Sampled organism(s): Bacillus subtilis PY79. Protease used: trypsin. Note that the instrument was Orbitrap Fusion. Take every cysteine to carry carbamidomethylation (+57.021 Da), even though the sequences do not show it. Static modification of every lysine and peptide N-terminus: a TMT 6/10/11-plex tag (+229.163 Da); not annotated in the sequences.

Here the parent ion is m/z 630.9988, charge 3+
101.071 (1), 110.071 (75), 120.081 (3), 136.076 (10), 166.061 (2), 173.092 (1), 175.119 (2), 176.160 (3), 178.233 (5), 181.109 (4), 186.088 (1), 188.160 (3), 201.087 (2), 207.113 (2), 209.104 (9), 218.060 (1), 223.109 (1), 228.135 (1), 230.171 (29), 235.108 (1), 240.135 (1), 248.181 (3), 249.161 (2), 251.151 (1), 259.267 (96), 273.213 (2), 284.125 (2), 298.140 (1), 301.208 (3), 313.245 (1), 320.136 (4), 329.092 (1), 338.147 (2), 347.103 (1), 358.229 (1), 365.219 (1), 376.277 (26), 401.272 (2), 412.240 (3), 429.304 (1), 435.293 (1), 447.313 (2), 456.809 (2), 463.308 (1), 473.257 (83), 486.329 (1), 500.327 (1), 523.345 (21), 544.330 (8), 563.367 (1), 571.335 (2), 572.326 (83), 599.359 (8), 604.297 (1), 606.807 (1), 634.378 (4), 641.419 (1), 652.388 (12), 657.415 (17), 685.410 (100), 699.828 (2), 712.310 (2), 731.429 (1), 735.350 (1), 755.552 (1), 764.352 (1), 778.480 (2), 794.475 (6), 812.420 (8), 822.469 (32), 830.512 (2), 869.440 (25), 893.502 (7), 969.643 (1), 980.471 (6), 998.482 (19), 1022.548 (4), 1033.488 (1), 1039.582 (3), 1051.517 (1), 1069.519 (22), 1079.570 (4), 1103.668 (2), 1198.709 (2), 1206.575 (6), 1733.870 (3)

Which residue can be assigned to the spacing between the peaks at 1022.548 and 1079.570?
The match is glycine (G): gap 57.022, residue mass 57.021.

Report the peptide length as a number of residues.
The peptide has 13 residues.

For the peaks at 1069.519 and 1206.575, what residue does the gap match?
With a residue mass of 137.059, histidine (H) matches the gap of 137.056.

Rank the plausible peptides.
AGDVIHAEGCEFK
Conf.: firm
Could also be: none found

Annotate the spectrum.
immonium H 110.071; immonium F 120.081; internal-AE-CO 173.092; internal-HA-CO 181.109; internal-AE 201.087; internal-HA 209.104; internal-GC 218.060; intact tag 230.171; internal-IH 251.151; a1 273.213; b1 301.208; internal-HAE-H2O 320.136; internal-EGC-H2O 329.092; internal-HAE 338.147; internal-EGC 347.103; b2 358.229; y1 376.277; b3 473.257; y2 523.345; a4 544.330; b4 572.326; y3-H2O 634.378; y3 652.388; a5 657.415; b5 685.410; a6 794.475; y4 812.420; b6 822.469; y5 869.440; b7 893.502; y6-H2O 980.471; y6 998.482; b8 1022.548; y7-H2O 1051.517; y7 1069.519; b9 1079.570; y8 1206.575

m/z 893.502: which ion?
It is b7 at m/z 893.502: the first 7 residues (AGDVIHA), charge 1+.

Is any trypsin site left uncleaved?
No missed sites.

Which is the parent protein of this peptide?
UPF0053 protein YugS (yugS, O05241), residues 398 to 410.

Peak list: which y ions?
y1, y2, y3, y4, y5, y6, y7 and y8.